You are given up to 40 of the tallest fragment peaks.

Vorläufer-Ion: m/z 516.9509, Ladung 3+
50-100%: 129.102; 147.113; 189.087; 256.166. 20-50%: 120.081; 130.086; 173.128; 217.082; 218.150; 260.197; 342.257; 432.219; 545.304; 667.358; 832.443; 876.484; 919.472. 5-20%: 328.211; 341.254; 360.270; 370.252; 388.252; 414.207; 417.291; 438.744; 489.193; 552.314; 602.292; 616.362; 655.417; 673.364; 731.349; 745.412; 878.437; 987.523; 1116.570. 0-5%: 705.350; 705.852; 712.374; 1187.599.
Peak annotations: 147.113 -> y1, 876.484 -> y7, 438.744 -> y7^2, 432.219 -> b4, 545.304 -> b5, 673.364 -> b6, 129.102 -> y1-H2O, 130.086 -> y1-NH3, 987.523 -> y8-NH3, 414.207 -> b4-H2O, 120.081 -> immonium F
ID: RSTSLQPEDFIKK - probable
Elemental formula: C68H113N19O22; Monoisotopic mass: 1547.8308 Da; Error: +0.1 ppm; Share of listed intensity explained: 40%; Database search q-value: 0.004; Source protein: Breast cancer type 1 susceptibility protein homolog (Brca1, P48754); Residues: 501-513; Organism: Mus musculus; Measured neutral mass: 1547.831 Da; Residues the ladder does not order: R1-S4, P7-K12

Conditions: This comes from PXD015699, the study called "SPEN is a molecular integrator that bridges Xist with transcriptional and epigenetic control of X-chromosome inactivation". The biological material was derived from Mus musculus. Experimental condition: material: nuclear extract; extract: GFP-trap immunoprecipitate. Digestion of the proteins employed trypsin. Instrument and fragmentation method: Q Exactive HF-X, HCD.